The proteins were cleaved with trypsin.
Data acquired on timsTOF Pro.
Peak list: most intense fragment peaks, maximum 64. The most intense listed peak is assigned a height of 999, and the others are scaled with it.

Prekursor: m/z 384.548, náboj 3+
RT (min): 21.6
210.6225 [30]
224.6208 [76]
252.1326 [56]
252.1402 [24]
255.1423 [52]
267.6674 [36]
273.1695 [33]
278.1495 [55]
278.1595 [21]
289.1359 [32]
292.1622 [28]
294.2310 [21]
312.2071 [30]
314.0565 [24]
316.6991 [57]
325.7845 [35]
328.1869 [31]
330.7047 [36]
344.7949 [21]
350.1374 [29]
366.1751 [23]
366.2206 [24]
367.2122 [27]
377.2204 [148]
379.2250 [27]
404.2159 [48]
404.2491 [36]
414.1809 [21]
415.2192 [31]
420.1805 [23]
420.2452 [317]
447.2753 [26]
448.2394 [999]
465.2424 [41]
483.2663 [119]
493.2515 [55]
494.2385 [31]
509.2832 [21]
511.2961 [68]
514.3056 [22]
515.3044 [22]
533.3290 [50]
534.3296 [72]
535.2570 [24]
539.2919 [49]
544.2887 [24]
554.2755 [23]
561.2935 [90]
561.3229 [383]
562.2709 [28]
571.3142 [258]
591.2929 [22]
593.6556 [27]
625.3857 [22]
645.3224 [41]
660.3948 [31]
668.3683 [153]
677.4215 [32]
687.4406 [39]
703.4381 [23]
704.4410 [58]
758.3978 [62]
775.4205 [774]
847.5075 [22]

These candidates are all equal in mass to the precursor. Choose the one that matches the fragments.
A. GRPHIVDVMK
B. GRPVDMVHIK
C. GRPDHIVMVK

Answer: A
Counting the matched b and y ions gives 8 for A, 0 for B and 2 for C.

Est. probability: 0.85
Matched peaks:
ion	m/z
b4	448.2394
b7	775.4205
b5	561.3229
a4	420.2452
y3	377.2204
b4++	224.6208
b7-NH3	758.3978
y2	278.1495
a5	533.3290
y9-NH3++	539.2919
int HIVD	465.2424
b6++	330.7047
int IVD	328.1869
b6	660.3948
b5-NH3	544.2887